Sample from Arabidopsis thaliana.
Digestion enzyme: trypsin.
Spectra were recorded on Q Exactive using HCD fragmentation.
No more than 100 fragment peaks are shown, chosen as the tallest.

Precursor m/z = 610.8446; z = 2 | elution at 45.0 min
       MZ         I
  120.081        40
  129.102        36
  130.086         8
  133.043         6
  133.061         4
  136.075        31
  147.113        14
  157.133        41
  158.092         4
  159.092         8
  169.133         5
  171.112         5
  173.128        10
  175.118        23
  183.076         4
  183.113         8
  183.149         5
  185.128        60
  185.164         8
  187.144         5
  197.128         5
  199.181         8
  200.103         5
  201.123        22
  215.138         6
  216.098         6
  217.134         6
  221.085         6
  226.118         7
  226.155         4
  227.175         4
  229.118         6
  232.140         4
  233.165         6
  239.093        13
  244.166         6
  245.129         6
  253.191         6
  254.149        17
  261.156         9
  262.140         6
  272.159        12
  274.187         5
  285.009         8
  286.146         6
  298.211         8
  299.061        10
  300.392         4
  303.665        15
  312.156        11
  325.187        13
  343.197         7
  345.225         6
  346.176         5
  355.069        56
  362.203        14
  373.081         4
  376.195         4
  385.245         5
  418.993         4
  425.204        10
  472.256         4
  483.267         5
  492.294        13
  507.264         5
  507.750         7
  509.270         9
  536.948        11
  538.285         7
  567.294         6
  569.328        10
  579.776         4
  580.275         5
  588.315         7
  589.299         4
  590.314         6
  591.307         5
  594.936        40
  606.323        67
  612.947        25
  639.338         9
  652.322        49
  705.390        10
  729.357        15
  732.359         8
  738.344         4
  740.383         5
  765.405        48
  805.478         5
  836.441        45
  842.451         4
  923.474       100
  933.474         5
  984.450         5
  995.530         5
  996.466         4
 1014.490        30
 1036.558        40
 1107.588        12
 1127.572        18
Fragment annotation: y1+ +R at 175.12; y2+ +V at 274.19; y3+ +A at 345.23; y4+ +F at 492.29; y5+ +C(+57.02) at 652.32; y6+ +L at 765.41; y7+ +A at 836.44; y8+ +S at 923.47; y9+ +L at 1036.56; y10+ +A at 1107.59; b2+ +LA at 185.13; b3+ +L at 298.21; b4+ +S at 385.25; y1-NH3+ at 158.09; a2+ at 157.13; int(ALS-H2O) at 254.15; int(ALS) at 272.16; int(ALSA) at 343.20; immonium F at 120.08; immonium C(cam) at 133.04
Top hit: LALSALC(+57.02)FAVR (confident, 99%)
PTMs: carbamidomethylation on C7 | Formula: C55H93N15O14S | Monoisotopic mass: 1219.6747 Da | Bond coverage: 10 of 10 | Precursor neutral mass: 1219.675 Da | Stretches of unproven order: none